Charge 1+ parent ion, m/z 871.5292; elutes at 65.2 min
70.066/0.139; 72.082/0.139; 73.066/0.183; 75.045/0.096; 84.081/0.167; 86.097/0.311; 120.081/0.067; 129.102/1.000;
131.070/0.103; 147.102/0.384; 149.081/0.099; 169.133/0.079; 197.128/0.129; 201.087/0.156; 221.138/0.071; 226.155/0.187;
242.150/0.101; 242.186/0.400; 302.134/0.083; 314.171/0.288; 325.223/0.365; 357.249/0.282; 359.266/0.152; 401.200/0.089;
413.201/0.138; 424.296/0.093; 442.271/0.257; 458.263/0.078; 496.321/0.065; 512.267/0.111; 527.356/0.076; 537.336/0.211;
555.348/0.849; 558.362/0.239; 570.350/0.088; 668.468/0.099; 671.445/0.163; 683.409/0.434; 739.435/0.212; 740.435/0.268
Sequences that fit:
1) AEIKIQGL - 0.99
Modified residues: none; Formula: C39H70N10O12; Calculated mass: 870.5175 Da; Precursor error: +5.1 ppm; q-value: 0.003; Source protein: Intermembrane lipid transfer protein VPS13C (VPS13C, Q709C8); Residues: 1105-1112; Taxon: Homo sapiens; Measured neutral mass: 870.522 Da; Order taken from the database: A1-E2
Peak assignments: 84.081: immonium K-17, 86.097: immonium L/I, 201.087: b2, 314.171: b3, 442.271: b4, 527.356: a5, 537.336: b5-18, 555.348: b5, 558.362: y5, 671.445: y6, 683.409: b6, 740.435: b7

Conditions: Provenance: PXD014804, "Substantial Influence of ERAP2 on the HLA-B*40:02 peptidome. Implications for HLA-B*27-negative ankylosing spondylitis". The sample analysed here came from Homo sapiens. Conditions of this sample: strain: HMy2.C1R transfected with HLA-B*40:02; material: B lymphoblastoid cells; extract: HLA class I-bound peptides (W6/32 immunoaffinity, acid elution). Keep in mind that nobody digested this sample with a protease before measuring it. Fragmentation by HCD; spectra measured on Q Exactive.